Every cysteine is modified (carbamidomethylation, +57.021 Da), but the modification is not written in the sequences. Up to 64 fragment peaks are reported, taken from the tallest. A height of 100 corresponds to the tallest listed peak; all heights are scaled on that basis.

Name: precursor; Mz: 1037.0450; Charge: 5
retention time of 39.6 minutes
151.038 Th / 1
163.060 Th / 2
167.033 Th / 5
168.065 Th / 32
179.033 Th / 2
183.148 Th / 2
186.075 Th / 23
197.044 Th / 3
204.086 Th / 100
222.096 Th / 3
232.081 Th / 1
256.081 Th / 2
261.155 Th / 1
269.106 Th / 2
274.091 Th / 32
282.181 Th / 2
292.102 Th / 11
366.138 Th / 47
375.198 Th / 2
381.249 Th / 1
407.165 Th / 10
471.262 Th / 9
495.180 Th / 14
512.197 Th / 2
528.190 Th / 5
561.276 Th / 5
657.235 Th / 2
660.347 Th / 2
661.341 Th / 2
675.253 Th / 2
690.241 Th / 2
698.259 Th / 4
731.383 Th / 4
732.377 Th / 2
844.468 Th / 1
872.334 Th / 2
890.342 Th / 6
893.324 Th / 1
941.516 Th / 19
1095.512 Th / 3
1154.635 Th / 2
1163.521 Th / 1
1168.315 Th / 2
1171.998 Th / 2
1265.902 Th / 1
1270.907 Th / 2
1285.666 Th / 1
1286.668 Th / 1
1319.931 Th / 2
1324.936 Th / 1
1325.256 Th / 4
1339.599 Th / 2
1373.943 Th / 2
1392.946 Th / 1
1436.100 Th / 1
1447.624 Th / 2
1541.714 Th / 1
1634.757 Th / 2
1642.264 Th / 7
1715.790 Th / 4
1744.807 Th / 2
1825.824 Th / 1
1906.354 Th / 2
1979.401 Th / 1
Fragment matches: 261.155 (y3); 375.198 (y4); 561.276 (y5); 660.347 (y6); 731.383 (y7); 844.468 (y8); 941.516 (y9); 471.262 (y9^2); 1154.635 (y11); 1285.666 (y12); 269.106 (b2); 675.253 (b5); 890.342 (b7); 872.334 (b7-H2O); 168.065 (HexNAc-2H2O); 186.075 (HexNAc-H2O); 204.086 (HexNAc); 274.091 (NeuAc-H2O); 292.102 (NeuAc); 366.138 (HexHexNAc); 512.197 (HexHexNAcFuc); 528.190 (Hex2HexNAc); 657.235 (HexHexNAcNeuAc); 1270.907 (Y4^3); 1642.264 (Y1^2); 282.181 (int. PIA); 381.249 (int. VPIA); 1286.668 (y12 13C)
Possible identities: {"MHYDQSQPPYYN[+2100.7615]VTAMNVPIAVWNGGK": 0.90}
Modified residues: an N-glycan of composition HexNAc5Hex4Fuc1NeuAc1 on N12; Calculated mass: 5180.1935 Da; Error: -0.9 ppm; Matched intensity: 78%; Backbone bonds with an ion: 12 of 26

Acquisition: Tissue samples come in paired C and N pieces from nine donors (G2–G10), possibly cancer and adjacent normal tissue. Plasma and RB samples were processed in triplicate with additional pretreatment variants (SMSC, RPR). Peptides were generated by digestion with trypsin. Fragmentation: HCD.